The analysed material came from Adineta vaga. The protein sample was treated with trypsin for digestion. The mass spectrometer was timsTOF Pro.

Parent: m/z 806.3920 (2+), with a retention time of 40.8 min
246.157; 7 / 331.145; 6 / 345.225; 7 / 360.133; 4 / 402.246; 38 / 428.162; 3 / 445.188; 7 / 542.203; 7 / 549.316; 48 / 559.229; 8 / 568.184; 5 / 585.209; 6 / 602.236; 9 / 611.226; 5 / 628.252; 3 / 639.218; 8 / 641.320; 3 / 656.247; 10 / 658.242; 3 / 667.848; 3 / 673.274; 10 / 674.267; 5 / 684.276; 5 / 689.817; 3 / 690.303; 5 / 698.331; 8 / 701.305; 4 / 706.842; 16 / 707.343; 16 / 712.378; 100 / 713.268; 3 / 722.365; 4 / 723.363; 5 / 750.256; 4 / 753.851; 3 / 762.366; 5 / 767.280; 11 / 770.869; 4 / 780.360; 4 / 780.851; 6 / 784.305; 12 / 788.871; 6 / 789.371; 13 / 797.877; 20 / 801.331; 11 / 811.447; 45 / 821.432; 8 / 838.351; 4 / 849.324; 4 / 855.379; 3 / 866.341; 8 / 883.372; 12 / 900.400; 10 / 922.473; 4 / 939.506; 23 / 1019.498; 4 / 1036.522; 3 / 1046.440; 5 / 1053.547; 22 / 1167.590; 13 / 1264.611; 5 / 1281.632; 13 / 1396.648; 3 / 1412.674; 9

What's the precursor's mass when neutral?
The m/z less the proton mass (1.00728), all multiplied by 2, is 1610.769 Da.

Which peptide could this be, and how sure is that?
  AQMNNNQVYFGVAR (confidence 99%)

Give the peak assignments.
y2	246.157
y3	345.225
y4	402.246
y5	549.316
y6	712.378
y7	811.447
y8	939.506
y9	1053.547
y10	1167.590
y11	1281.632
y11++	641.320
y12	1412.674
y12++	706.842
y13++	770.869
b3	331.145
b4	445.188
b5	559.229
b6	673.274
b7	801.331
b8	900.400
y8-NH3	922.473
y9-NH3	1036.522
y11-NH3	1264.611
y12-NH3++	698.331
b4-NH3	428.162
b5-NH3	542.203
b6-NH3	656.247
b7-NH3	784.305
b8-NH3	883.372
b9-NH3	1046.440
prec-NH3++	797.877
internal MNN	360.133
y12++ iso1	707.343

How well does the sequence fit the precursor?
The m/z calculates to 806.3885, so the error is +4.4 ppm.

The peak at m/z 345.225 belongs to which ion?
m/z 345.225 is y3: the last 3 residues (VAR), charge 1+.

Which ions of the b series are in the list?
b3, b4, b5, b6, b7 and b8.

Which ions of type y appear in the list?
y2, y3, y4, y5, y6, y7, y8, y9, y10, y11, y12 and y13.